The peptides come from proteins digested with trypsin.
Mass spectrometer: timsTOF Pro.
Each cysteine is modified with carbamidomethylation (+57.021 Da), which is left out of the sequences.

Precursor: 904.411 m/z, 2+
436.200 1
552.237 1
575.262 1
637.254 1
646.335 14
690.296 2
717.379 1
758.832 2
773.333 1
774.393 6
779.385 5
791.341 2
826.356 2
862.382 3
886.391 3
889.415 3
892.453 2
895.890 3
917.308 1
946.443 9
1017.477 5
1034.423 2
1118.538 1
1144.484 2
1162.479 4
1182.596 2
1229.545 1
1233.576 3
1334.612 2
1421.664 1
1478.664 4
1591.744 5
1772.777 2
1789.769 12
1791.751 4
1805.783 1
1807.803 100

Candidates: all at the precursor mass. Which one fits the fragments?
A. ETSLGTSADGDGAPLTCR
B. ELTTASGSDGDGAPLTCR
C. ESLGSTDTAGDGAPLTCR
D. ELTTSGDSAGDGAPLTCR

Answer: C
How many b and y ions does each candidate match? 9 for A, 9 for B, 18 for C and 11 for D.

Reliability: 99%
Annotation: 436.200 = y(3), 646.335 = y(5), 717.379 = y(6), 774.393 = y(7), 889.415 = y(8), 946.443 = y(9), 1017.477 = y(10), 1118.538 = y(11), 1233.576 = y(12), 1334.612 = y(13), 1478.664 = y(15), 1591.744 = y(16), 575.262 = b(6), 690.296 = b(7), 791.341 = b(8), 862.382 = b(9), 1034.423 = b(11), 1162.479 = b(13), 773.333 = b(8)-18, 1144.484 = b(13)-18, 895.890 = prec-17(2+)